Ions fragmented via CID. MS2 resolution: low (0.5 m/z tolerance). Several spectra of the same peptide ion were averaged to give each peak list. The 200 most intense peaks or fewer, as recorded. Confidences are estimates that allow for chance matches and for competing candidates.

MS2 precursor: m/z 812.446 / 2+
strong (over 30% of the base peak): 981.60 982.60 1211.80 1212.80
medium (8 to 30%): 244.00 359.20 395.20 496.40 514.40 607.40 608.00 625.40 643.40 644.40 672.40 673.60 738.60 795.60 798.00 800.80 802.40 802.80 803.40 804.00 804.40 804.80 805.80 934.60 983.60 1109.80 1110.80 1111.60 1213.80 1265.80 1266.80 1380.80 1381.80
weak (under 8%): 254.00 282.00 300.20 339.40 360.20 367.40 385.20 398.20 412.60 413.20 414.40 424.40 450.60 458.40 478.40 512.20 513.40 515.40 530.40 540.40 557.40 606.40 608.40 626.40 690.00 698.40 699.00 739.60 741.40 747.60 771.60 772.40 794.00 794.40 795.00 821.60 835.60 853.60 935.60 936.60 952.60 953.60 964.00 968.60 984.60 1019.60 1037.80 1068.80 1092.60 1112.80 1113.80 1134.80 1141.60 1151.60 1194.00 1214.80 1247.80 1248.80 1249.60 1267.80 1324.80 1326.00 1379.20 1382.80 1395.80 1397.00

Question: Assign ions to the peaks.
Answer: b3 = 300.20, y3 = 359.20, y3 13C = 360.20, b4-H2O = 395.20, y4 = 458.40, b5-H2O = 496.40, b5 = 514.40, y5-NH3 = 540.40, y5 = 557.40, y11^2 = 606.40, b6-H2O = 625.40, b6 = 643.40, b6 13C = 644.40, y6 = 672.40, y6 13C = 673.60, y7 = 771.60, b8-H2O = 835.60, b8 = 853.60, b9-H2O = 934.60, b9-H2O 13C = 935.60, b9 = 952.60, b9 13C = 953.60, y9 = 981.60, y9 13C = 982.60, y10-H2O = 1092.60, y10 = 1110.80, y11 = 1211.80, y11 13C = 1212.80, b12-H2O = 1247.80, b12-H2O 13C = 1248.80, b12 = 1265.80, y12 = 1324.80, b13 = 1380.80, b13 13C = 1381.80, y13 = 1395.80, y13 13C = 1397.00

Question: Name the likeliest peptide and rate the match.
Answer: EVAITEPLVDVVDPK [99%]

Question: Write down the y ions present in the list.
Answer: y3, y4, y5, y6, y7, y9, y10, y11, y12 and y13.

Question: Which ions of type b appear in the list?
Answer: b3, b5, b6, b8, b9, b12 and b13.